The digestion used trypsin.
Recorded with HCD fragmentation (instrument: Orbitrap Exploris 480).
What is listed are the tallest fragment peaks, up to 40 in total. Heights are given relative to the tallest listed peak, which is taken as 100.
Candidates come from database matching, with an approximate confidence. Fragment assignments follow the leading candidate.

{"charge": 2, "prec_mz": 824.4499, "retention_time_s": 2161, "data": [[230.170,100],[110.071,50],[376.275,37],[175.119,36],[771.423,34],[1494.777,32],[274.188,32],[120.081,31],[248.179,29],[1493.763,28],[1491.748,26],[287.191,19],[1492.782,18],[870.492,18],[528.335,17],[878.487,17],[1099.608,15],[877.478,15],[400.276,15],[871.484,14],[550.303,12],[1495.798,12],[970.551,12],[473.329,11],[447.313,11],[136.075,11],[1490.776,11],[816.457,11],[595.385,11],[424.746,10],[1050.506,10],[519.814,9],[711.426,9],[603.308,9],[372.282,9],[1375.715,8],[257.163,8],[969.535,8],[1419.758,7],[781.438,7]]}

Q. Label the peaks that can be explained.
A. 230.17 is intact tag | 175.12 is y1 | 771.42 is b6 | 274.19 is y2 | 120.08 is immonium F | 287.19 is b1 | 870.49 is b7 | 528.34 is b3 | 878.49 is y7 isotope | 877.48 is y7 | 400.28 is b2 | 550.30 is y4 | 372.28 is a2 | 257.16 is y2-NH3

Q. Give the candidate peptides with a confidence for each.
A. {"(tmt)-GLQAGDVVEFEVR": 0.99}

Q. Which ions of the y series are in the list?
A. y1, y2, y4 and y7.

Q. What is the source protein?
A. IgGFc-binding protein (FCGBP, Q9Y6R7), residues 288 to 300.